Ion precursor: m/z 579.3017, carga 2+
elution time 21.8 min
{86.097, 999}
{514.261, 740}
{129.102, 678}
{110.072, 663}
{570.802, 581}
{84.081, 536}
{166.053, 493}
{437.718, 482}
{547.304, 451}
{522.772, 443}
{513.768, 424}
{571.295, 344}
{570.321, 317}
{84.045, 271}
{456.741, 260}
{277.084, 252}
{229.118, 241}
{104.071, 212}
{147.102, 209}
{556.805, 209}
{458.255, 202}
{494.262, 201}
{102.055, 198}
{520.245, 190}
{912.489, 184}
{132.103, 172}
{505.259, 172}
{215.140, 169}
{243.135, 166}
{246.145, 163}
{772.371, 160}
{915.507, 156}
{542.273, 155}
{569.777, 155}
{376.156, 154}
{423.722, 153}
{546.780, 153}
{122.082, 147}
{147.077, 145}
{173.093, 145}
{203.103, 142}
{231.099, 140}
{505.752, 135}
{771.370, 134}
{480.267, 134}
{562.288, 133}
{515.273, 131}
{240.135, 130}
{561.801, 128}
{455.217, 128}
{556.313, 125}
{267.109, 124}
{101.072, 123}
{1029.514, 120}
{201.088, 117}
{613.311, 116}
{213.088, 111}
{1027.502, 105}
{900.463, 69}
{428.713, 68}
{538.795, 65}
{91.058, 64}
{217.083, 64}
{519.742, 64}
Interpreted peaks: y1 = 132.103, y2 = 246.145, y6 = 772.371, y7 = 900.463, y8 = 1029.514, b7^2 = 456.741, b8^2 = 513.768, y2-17 = 229.118, b2-18 = 240.135, b4-18 = 515.273, precursor-64^2 = 547.304, precursor-17^2 = 570.802, immonium E-18 = 84.045, immonium K-17 = 84.081, immonium L/I = 86.097, immonium E = 102.055, immonium H = 110.072
Proposed sequence: KEKM(ox)IHENL (very strong, 99%)
Mods: oxidation on M4
Formula: C49H84N14O16S
Share of listed intensity explained: 38%
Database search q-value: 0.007
Taxon: Homo sapiens
Observed mass: 1156.589 Da
Order taken from the database: M4-E7

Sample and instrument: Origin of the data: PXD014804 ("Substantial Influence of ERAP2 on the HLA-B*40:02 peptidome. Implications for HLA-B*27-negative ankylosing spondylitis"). Species: Homo sapiens. Sample conditions: strain: HMy2.C1R transfected with HLA-B*40:02; material: B lymphoblastoid cells; extract: HLA class I-bound peptides (W6/32 immunoaffinity, acid elution). No digest: the peptides were measured without adding a protease. Mass spectrometer: Q Exactive. Fragmentation method: HCD.